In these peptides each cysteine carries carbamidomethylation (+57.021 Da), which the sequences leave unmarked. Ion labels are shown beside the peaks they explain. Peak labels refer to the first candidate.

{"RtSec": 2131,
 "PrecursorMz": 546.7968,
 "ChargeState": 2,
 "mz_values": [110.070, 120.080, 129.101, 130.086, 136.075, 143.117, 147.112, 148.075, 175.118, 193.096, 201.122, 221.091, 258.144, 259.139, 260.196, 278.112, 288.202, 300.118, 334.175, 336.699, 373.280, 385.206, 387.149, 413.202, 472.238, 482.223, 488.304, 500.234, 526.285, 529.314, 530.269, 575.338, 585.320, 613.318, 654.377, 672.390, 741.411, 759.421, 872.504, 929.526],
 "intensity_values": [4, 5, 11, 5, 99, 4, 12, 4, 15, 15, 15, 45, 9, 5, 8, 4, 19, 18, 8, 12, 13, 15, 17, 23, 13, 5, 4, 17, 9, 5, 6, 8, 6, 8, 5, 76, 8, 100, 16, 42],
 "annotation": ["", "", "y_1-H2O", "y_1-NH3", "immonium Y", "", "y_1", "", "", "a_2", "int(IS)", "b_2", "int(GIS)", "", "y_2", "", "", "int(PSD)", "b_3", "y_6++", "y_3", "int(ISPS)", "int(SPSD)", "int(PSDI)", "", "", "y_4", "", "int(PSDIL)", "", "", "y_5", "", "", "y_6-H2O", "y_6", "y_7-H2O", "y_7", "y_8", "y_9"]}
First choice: YGISPSDILK (prob. 99%)
PTMs: none
Monoisotopic mass: 1091.5863 Da
Error: -6.6 ppm
Matched intensity: 83%
Bond coverage: 9 of 9
From protein: Helix-turn-helix-domain containing protein, AraC type (Fjoh_0156, A5FNM3)
Protein positions: 252-261
Protein's organism: Flavobacterium johnsoniae
Observed mass: 1091.579 Da
Order not shown by the fragments: none

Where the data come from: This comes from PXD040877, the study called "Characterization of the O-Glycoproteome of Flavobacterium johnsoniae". The sample was obtained from Flavobacterium johnsoniae UW101. Protease used: trypsin. The experiment used Orbitrap Fusion Lumos as its mass spectrometer.